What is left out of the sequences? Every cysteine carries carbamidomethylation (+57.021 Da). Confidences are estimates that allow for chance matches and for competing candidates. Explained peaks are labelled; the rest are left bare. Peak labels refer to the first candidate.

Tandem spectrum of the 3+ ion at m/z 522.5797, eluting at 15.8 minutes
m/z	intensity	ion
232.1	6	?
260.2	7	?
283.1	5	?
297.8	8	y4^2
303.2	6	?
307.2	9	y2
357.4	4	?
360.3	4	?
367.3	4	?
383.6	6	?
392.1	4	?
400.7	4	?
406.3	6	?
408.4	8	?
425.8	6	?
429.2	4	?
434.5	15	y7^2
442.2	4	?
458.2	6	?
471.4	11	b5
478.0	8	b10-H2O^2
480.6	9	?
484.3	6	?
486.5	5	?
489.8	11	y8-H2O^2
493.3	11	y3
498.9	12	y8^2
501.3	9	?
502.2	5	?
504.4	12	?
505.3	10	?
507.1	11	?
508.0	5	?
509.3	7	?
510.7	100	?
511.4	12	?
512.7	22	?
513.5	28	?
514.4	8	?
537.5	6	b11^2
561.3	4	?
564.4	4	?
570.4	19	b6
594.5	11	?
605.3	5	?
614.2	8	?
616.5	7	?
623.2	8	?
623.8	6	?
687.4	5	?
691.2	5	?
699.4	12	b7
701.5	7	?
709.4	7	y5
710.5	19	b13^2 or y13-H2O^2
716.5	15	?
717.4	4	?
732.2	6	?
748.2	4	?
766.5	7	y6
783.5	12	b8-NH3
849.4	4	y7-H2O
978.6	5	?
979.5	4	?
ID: KVGDAVETGDTWCK
Estimated confidence: almost certain, 99%
Modified residues: only the fixed ones
Calculated mass: 1564.7192 Da
Mass error: -1.2 ppm
Cleavages seen: 8 of 13
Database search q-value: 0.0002
Protein match: Dihydrolipoamide acetyltransferase component of pyruvate dehydrogenase complex (Tb10.6k15.3080, Q38AK7)
Residues: 44-57
Taxon: Trypanosoma brucei
Observed mass: 1564.717 Da
Order taken from the database: K1-A5, C13-K14

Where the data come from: Sample from Trypanosoma brucei brucei TREU927. The sample: strain: TREU927; material: affinity-purified mitoribosomal small subunit assembly intermediate. Enzymatic digestion was performed using trypsin. Measurements were performed with LTQ Orbitrap Elite as the instrument. Fragment m/z values are accurate only to about 0.5.